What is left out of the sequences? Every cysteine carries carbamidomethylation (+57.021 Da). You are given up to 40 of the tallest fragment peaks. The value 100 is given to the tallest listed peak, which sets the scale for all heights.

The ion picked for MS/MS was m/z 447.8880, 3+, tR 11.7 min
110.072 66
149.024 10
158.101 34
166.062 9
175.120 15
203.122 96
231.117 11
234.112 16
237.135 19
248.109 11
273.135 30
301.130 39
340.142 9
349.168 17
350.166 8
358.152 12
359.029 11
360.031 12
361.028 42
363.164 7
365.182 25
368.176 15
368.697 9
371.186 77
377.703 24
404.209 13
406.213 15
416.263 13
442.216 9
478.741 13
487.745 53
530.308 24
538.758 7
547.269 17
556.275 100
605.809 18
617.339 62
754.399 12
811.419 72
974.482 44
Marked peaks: [(110.072, "immonium H"), (175.120, "y1+"), (203.122, "a2+"), (231.117, "b2+"), (237.135, "int(VH)"), (273.135, "int(HY-CO)"), (301.130, "int(HY)"), (350.166, "b3-H2O+"), (358.152, "int(HYG)"), (363.164, "b6++"), (368.176, "b3+"), (368.697, "y6-H2O++"), (371.186, "y9+++"), (377.703, "y6++"), (404.209, "y10+++"), (406.213, "y7++"), (416.263, "y3+"), (442.216, "precursor-NH3+++"), (478.741, "y8-H2O++"), (487.745, "y8++"), (530.308, "y4+"), (547.269, "y9-H2O++"), (556.275, "y9++"), (605.809, "y10++"), (617.339, "y5+"), (754.399, "y6+"), (811.419, "y7+"), (974.482, "y8+")]
Assignment: MVHYGHSNQLR (0.99)
Modifications: none
Monoisotopic mass: 1340.6408 Da
Precursor error: +1.0 ppm
Intensity explained: 81%
Cleavages seen: 9 of 10
Protein's organism: Homo sapiens
Precursor neutral mass: 1340.642 Da
Order not fixed by the main ion series: Q9-L10

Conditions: The origin of the sample is Homo sapiens. Fragmentation was carried out by HCD.